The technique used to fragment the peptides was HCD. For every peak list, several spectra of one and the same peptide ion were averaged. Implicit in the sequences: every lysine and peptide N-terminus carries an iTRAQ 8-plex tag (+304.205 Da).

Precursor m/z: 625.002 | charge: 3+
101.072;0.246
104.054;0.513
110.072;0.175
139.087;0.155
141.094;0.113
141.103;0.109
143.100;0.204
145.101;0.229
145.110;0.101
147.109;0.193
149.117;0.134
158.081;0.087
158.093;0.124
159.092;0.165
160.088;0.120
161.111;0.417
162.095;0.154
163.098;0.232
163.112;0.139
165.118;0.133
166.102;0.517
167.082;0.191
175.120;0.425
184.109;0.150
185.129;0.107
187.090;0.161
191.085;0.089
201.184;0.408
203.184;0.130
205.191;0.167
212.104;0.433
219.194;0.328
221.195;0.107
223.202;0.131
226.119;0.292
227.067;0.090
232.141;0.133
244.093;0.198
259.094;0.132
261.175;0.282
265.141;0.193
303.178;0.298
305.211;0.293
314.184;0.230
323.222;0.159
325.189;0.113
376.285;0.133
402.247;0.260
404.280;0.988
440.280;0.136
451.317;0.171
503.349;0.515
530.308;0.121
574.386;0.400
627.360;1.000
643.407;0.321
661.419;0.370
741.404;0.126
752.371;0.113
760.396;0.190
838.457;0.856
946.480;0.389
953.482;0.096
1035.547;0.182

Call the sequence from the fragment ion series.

The precursor m/z of 625.002 at charge 3+ translates to a neutral mass of 1871.984 Da.

Series: y; read from: C-terminus; start: water plus a proton (19.018):
y1 175.120: +156.102 = R
y2 232.141: +57.021 = G
y3 303.178: +71.037 = A
y4 402.247: +99.069 = V
y5 530.308: +128.061 = Q
y6 627.360: +97.052 = P
y7 741.404: +114.044 = N
y8 838.457: +97.053 = P
y9 953.482: +115.025 = D
The gap from the last y ion to the whole peptide (MH+) is 919.51, which corresponds to an unresolved gap

b-ion series, N-terminus onward, starting at 1.007 (a proton):
b1 404.280: +403.273 = V with the terminal +304.21
b2 503.349: +99.069 = V
b3 574.386: +71.037 = A
b4 661.419: +87.033 = S
b ion 1035.547: +374.128 = an unresolved gap

b 661.419 plus y 953.482 differs from the neutral mass plus two protons by 259.10 = a gap consistent with C + R, or M + Q

Putting the steps together: VVAS<gap 259.10>DPNPQVAGR. This is not a full sequence.

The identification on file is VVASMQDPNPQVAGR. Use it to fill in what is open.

Gap 259.10 -> MQ (259.099)
The whole peptide comes to 1871.983 Da, against 1871.984 measured.

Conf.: 99%
Ion assignments: {"101.072": "Q immonium", "104.054": "M immonium", "158.093": "y1-NH3", "175.120": "y1", "184.109": "int PN-CO", "212.104": "int PN", "226.119": "int PQ", "232.141": "y2", "244.093": "int QD", "303.178": "y3", "305.211": "tag ion", "314.184": "y6++", "325.189": "int PQV", "376.285": "a1", "402.247": "y4", "404.280": "b1", "503.349": "b2", "530.308": "y5", "574.386": "b3", "627.360": "y6", "643.407": "b4-H2O", "661.419": "b4", "741.404": "y7", "838.457": "y8", "953.482": "y9", "1035.547": "b7"}